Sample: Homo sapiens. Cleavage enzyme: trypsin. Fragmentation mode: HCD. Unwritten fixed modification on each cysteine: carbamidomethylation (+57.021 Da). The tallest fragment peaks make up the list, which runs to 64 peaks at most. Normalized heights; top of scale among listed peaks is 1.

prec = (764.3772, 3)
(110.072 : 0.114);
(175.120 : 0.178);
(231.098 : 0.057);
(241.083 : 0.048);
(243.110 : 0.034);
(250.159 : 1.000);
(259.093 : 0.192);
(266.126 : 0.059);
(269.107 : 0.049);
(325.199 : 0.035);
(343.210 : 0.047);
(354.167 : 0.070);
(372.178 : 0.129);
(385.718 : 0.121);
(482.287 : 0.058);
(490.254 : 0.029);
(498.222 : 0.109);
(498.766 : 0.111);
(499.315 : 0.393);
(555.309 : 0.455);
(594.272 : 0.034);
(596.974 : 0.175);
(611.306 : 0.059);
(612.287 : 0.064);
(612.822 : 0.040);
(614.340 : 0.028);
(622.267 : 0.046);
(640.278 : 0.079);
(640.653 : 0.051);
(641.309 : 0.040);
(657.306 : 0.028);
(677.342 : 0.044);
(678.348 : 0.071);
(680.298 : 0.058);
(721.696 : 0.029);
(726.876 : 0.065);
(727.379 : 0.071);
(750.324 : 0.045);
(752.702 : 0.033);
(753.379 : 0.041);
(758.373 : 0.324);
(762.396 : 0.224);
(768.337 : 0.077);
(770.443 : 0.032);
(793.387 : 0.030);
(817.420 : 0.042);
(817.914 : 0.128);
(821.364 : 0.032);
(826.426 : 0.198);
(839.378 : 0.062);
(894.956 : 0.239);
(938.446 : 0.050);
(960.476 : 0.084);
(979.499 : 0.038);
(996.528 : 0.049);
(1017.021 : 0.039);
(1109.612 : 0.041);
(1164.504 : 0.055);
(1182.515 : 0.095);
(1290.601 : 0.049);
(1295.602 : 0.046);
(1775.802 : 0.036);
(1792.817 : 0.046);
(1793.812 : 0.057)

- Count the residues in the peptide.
  Length: 20 residues.

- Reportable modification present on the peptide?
  Yes, deamidation on Q2.

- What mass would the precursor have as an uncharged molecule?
  2290.110 Da, which is the difference m/z − 1.00728 multiplied by 3.

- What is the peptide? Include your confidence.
  - EQ[Deamidated]LMHQAVEDLPEGVDPARR [99%]

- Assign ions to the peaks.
  175.12: y1; 499.32: y4; 250.16: y4²⁺; 614.34: y5; 385.72: y7²⁺; 996.53: y9; 498.77: y9²⁺; 1109.61: y10; 555.31: y10²⁺; 612.82: y11²⁺; 677.34: y12²⁺; 726.88: y13²⁺; 762.40: y14²⁺; 826.43: y15²⁺; 894.96: y16²⁺; 960.48: y17²⁺; 640.65: y17³⁺; 1017.02: y18²⁺; 678.35: y18³⁺; 259.09: b2; 372.18: b3; 640.28: b5; 768.34: b6; 839.38: b7; 938.45: b8; 1182.52: b10; 1295.60: b11; 1792.82: b16; 482.29: y4-NH3; 979.50: y9-NH3; 490.25: y9-NH3²⁺; 817.42: y15-H2O²⁺; 817.91: y15-NH3²⁺; 241.08: b2-H2O; 354.17: b3-H2O; 622.27: b5-H2O; 750.32: b6-H2O; 821.36: b7-H2O; 1164.50: b10-H2O; 231.10: a2; 612.29: a5; 758.37: p-H2O³⁺; 266.13: int. HQ; 269.11: int. MH; 325.20: int. PAR; 498.22: int. PEGVD; 110.07: imm(H); 727.38: y13²⁺ isotope; 1793.81: b16 isotope